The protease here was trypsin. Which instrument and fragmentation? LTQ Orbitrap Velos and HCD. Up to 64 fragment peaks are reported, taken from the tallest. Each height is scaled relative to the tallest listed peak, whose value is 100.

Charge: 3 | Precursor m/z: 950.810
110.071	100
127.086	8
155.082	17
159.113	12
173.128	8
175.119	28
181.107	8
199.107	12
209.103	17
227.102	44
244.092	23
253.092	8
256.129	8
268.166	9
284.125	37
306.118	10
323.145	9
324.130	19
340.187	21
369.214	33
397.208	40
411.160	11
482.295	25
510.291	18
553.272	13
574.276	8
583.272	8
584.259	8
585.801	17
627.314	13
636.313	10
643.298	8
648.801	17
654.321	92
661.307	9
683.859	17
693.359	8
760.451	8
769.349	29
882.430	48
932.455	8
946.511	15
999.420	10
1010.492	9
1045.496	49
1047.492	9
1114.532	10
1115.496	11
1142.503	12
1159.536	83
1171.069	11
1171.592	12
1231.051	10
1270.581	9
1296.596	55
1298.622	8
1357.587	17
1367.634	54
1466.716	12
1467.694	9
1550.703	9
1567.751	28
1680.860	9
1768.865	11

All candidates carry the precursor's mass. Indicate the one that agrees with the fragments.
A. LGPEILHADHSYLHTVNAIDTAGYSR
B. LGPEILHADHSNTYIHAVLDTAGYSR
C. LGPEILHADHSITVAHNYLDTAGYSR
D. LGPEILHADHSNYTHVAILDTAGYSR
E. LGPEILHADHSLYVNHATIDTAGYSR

C = LGPEILHADHSITVAHNYLDTAGYSR. b and y ions matched to peaks: 14 for A, 14 for B, 20 for C, 14 for D and 15 for E.

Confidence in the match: almost certain, 99%
Labelled peaks: 175.119: y1 | 553.272: y5 | 654.321: y6 | 769.349: y7 | 882.430: y8 | 1045.496: y9 | 1159.536: y10 | 1296.596: y11 | 648.801: y11++ | 1367.634: y12 | 1466.716: y13 | 1567.751: y14 | 1010.492: y18++ | 1114.532: y20++ | 1171.069: y21++ | 268.166: b3 | 397.208: b4 | 510.291: b5 | 946.511: b9 | 585.801: b11++ | 636.313: y6-H2O | 1142.503: y10-NH3 | 683.859: b13-H2O++ | 369.214: a4 | 482.295: a5 | 127.086: GP-CO internal | 155.082: GP internal | 181.107: HA-CO internal | 199.107: PE-CO internal | 209.103: HA internal | 227.102: PE internal | 253.092: DH internal | 284.125: GPE internal | 323.145: AHN internal | 324.130: HAD internal | 340.187: PEI internal | 411.160: ADHS internal | 110.071: imm H